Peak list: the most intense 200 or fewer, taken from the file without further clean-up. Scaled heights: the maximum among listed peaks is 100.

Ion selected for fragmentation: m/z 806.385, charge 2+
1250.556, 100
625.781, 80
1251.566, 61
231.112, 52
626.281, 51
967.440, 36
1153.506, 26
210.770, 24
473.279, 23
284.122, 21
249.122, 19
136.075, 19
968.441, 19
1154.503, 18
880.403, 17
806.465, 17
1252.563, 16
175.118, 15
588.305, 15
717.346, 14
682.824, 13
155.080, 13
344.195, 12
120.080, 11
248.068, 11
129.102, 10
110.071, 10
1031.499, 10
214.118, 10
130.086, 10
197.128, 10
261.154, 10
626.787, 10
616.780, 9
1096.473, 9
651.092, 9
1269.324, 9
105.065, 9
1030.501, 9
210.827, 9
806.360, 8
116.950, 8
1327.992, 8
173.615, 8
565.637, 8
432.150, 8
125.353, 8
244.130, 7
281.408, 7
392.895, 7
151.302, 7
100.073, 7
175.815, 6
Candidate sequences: {"FTLPGESYEDALNR": "near certain"}
Elemental formula: C71H106N18O25
Explained intensity: 71%
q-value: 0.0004
Peptide ends: one end was not made by the enzyme
Residues whose order the peaks leave open: F1-T2, A11-N13
Labelled peaks: 175.118 (y1 +R) | 473.279 (y4 +ALN) | 588.305 (y5 +D) | 717.346 (y6 +E) | 880.403 (y7 +Y) | 967.440 (y8 +S) | 1096.473 (y9 +E) | 1153.506 (y10 +G) | 1250.556 (y11 +P) | 625.781 (y11^2) | 249.122 (b2 +FT) | 616.780 (y11-18^2) | 231.112 (b2-18) | 344.195 (b3-18) | 155.080 (PG internal) | 284.122 (PGE internal) | 120.080 (Imm-F) | 136.075 (Imm-Y) | 626.281 (y11^2 iso1) | 626.787 (y11^2 iso2) | 968.441 (y8 iso1) | 1154.503 (y10 iso1) | 1251.566 (y11 iso1) | 1252.563 (y11 iso2)

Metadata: This sample is of Actinia fragacea origin. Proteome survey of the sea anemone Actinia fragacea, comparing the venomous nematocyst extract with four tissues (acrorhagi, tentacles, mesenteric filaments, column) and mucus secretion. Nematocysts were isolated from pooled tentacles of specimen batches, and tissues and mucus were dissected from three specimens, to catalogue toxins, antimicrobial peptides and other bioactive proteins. Protein digestion was performed with trypsin. Tandem mass spectra were obtained on Q Exactive HF.